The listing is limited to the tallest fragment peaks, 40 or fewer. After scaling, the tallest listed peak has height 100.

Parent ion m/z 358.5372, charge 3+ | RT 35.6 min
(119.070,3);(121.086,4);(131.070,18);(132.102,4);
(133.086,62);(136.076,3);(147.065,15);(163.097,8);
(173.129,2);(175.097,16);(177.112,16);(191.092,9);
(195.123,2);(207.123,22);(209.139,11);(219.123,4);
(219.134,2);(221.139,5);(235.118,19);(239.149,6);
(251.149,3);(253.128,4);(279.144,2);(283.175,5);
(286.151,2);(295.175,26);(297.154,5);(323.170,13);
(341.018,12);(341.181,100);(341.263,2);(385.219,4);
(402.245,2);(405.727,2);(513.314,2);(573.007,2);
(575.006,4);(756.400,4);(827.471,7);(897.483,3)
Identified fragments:
ion	m/z
y1	132.102
y2	219.134
b2	286.151
b3	385.219
b4	513.314
b6	756.400
Leading candidate: REVKNEVSL
How sure: fairly confident
Modified residues: none; Elemental formula: C45H80N14O16; Calculated mass: 1072.5877 Da; Mass error: +2.0 ppm; Matched intensity: 4%; Backbone bonds with an ion: 6 of 8; Source protein: Elongator complex protein 1 (ELP1, O95163); Protein positions: 49-57; Organism: Homo sapiens; Neutral mass: 1072.590 Da

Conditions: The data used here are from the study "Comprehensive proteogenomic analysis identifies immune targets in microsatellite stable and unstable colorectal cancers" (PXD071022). The biological material was derived from Homo sapiens. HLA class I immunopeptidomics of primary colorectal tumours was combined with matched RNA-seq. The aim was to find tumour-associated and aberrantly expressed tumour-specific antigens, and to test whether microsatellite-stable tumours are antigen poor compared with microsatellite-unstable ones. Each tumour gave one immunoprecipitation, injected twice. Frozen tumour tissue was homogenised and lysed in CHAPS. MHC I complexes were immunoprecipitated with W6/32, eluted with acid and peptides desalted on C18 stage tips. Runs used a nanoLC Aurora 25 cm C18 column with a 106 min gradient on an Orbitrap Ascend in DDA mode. Sample conditions: material: primary tumor tissue (colon); clinical group: colorectal adenocarcinoma; extract: HLA class I peptides (W6/32 immunoprecipitation). Undigested sample; no protease applied. Acquisition instrument: Orbitrap Ascend.